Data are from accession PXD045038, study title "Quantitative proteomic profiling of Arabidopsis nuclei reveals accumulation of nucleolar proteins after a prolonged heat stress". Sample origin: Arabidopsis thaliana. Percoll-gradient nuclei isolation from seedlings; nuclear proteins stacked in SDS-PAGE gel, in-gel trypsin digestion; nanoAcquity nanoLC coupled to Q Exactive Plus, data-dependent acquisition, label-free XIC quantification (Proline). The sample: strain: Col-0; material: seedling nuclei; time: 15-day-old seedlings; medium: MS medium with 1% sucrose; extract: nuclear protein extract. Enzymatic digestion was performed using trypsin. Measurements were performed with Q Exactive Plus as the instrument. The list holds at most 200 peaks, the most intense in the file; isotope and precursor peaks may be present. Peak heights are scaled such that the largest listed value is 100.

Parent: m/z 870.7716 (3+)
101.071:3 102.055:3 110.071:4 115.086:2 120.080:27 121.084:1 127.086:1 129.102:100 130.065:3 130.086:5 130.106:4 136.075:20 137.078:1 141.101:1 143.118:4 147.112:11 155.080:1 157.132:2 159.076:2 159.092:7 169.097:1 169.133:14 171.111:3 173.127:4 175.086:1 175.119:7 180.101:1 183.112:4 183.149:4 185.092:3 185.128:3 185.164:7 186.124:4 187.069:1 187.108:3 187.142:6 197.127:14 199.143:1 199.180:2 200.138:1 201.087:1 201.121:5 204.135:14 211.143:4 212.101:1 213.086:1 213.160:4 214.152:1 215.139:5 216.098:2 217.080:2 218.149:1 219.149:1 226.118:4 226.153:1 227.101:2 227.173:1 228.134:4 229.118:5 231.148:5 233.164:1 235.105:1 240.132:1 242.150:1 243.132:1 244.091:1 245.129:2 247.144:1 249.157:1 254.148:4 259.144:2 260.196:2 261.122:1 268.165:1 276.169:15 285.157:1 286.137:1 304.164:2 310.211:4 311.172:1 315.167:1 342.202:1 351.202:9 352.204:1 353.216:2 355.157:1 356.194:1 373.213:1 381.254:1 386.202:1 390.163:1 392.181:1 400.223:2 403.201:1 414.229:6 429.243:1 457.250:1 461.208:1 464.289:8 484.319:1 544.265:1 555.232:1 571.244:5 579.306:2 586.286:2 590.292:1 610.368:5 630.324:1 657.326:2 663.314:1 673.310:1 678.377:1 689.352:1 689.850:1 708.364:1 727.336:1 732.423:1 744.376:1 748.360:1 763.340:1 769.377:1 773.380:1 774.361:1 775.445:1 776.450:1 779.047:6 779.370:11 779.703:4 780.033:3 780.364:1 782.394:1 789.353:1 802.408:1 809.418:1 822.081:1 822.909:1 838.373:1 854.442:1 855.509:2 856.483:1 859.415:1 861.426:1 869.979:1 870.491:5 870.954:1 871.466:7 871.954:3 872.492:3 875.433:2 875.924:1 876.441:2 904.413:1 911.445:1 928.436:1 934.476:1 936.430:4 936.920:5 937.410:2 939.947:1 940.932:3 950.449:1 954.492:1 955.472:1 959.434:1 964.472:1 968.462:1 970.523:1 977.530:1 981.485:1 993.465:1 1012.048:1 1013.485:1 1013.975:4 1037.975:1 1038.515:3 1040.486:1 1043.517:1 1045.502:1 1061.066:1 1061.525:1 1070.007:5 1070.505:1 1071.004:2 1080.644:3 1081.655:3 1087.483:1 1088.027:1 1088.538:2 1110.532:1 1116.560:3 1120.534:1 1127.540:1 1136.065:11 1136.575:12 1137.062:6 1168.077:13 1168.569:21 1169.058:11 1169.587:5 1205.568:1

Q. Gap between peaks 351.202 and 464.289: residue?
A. The distance between the peaks is 113.087, which fits the residue mass of leucine or isoleucine (L/I), 113.084.

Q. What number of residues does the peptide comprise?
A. 22 residues long.

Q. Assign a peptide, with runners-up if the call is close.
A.
#1 FKPVIM(+15.99)EAWDEDRDALVDLFGK: confident

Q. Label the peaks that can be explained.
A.
147.112  y1
204.135  y2
351.202  y3
464.289  y4
579.306  y5
678.377  y6
977.530  y9
689.352  y12++
875.433  y15++
939.947  y16++
1013.485  y17++
1070.007  y18++
1168.077  y20++
779.047  y20+++
276.169  b2
732.423  b6
129.102  y1-H2O
130.086  y1-NH3
186.124  y2-H2O
187.108  y2-NH3
1110.532  y19-H2O++
1136.065  y20-CH4SO++
259.144  b2-NH3
356.194  b3-NH3
228.134  b4-NH3++
673.310  b11-NH3++
310.211  internal-PVI
457.250  internal-PVIM(+15.99)
461.208  internal-IM(+15.99)EA
657.326  internal-PVIM(+15.99)EA
102.055  imm E
120.080  imm F
159.092  imm W
121.084  imm F 13C
130.106  y1-H2O 13C
352.204  y3 13C
689.850  y12++ 13C
1070.505  y18++ 13C
1071.004  y18++ 13C2
1136.575  y20-CH4SO++ 13C
1168.569  y20++ 13C